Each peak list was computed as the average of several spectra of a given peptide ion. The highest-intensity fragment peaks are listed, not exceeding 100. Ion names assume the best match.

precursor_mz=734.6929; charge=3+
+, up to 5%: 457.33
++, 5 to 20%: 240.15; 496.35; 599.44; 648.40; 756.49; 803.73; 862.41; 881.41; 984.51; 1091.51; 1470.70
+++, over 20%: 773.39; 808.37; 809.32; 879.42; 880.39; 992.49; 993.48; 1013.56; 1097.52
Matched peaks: y5 = 648.40, y6 = 808.37, y7 = 879.42, y8 = 992.49, b7 = 773.39, b10 = 1097.52, y7-NH3 = 862.41, b2-H2O = 240.15, y6 13C = 809.32, y7 13C = 880.39, y8 13C = 993.48
Interpretation: KEQGNESPLNIIAC[Carbamidomethyl]ENMVR, strong
PTMs: carbamidomethylation on C14
Calculated monoisotopic mass: 2201.0569 Da
Intensity explained: 78%
Cleavages seen: 6 of 18
Organism: Escherichia coli

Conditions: Sampled organism(s): Escherichia coli. Fragmented by HCD. Low-resolution MS/MS; allow 0.5 m/z on fragment masses.